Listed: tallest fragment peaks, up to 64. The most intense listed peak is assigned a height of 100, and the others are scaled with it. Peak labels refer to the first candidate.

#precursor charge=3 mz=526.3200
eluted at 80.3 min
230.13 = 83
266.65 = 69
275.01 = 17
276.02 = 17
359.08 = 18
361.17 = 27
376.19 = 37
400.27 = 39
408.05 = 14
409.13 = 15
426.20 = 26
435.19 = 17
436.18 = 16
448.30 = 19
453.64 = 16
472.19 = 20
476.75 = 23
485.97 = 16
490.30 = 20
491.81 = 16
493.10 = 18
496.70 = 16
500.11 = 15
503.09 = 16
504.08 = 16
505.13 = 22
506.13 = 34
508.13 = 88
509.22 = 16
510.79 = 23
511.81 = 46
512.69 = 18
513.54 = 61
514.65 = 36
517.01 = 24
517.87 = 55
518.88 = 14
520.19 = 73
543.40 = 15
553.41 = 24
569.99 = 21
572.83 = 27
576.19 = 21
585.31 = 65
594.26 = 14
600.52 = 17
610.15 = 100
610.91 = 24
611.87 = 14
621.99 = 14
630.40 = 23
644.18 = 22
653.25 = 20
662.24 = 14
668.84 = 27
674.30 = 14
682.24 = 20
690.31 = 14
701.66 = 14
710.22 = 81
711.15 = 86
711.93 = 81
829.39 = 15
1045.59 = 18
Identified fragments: 376.19 = y1, 266.65 = y2++, 448.30 = y5++, 496.70 = y6++, 553.41 = y7++, 610.15 = y8++, 359.08 = b1, 472.19 = b2, 585.31 = b3, 682.24 = b4, 829.39 = b5, 1045.59 = b7, 630.40 = y3-NH3
What it could be:
1) (+229.16)-EILPFTDRK(+229.16) 99%
Calculated mass: 1575.9390 Da
Mass error: -0.5 ppm
Cleavages seen: 7 of 8
Protein match: General transcription factor 3C polypeptide 4 (GTF3C4, Q9UKN8)
Protein's organism: Homo sapiens
Order not fixed by the main ion series: T6-D7

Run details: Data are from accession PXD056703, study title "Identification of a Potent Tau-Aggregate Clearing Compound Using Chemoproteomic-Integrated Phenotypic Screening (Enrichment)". The sample was prepared from Homo sapiens. Chemoproteomic target identification for a tau-aggregate clearing compound: SH-SY5Y cells were treated with photoaffinity/alkyne probe compounds with or without excess competitor compound, and probe-labelled proteins were enriched and quantified by TMT multiplexing. The study aims to find the protein targets (e.g. ER thioredoxin-domain proteins) that mediate tau aggregate clearance. Sample conditions: strain: SH-SY5Y; material: cell lysate; extract: streptavidin enrichment of probe-labelled proteins. Peptides were produced with trypsin as the protease. The peptide ions were fragmented by CID; the mass spectrometer was Orbitrap Fusion Lumos. Fragment masses are of low resolution, good to about 0.5 m/z.